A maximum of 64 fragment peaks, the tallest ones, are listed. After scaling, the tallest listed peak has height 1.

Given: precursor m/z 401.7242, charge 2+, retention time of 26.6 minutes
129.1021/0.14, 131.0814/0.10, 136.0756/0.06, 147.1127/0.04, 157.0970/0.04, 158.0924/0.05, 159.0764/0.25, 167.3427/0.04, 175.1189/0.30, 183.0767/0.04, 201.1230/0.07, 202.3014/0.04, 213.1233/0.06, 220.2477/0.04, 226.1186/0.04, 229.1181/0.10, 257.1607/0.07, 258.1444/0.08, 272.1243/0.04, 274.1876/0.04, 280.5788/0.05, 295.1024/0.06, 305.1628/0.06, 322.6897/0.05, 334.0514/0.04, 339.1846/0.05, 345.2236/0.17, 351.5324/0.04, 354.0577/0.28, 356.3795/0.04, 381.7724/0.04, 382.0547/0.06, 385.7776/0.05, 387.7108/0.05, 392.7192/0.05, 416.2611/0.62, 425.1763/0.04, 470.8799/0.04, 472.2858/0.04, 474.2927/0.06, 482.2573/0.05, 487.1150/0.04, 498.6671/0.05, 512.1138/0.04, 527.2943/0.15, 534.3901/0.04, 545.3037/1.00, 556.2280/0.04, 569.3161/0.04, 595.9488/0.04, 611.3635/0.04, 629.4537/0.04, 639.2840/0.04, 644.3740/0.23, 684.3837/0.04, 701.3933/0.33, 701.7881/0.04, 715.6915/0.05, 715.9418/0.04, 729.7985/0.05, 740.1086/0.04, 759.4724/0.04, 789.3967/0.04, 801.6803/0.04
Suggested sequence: TGVEAAVR
Posterior probability: 99%
Formula: C33H59N11O12
Calculated monoisotopic mass: 801.4345 Da
Mass error: -0.8 ppm
Bond coverage: 7 of 7
Protein: ADP-ribosylglycohydrolase (CHLRE_11g477950v5, A0A2K3D8I0)
Residues: 168-175
Marked peaks: y1 at 175.1189, y2 at 274.1876, y3 at 345.2236, y4 at 416.2611, y5 at 545.3037, y6 at 644.3740, y6++ at 322.6897, y7 at 701.3933, b2 at 159.0764, b3 at 258.1444, y1-NH3 at 158.0924, y2-NH3 at 257.1607, y5-H2O at 527.2943, a2 at 131.0814, prec-H2O++ at 392.7192, internal GV-CO at 129.1021, internal GV at 157.0970, internal VE-CO at 201.1230, internal VE at 229.1181, internal EAA at 272.1243

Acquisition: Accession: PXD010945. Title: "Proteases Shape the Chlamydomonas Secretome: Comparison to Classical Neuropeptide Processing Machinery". The sample was taken from Chlamydomonas reinhardtii. The sample: material: soluble secretome of mating gametes; extract: SDS-PAGE gel slice, tryptic digest. Digestion: trypsin. Run on Orbitrap Fusion.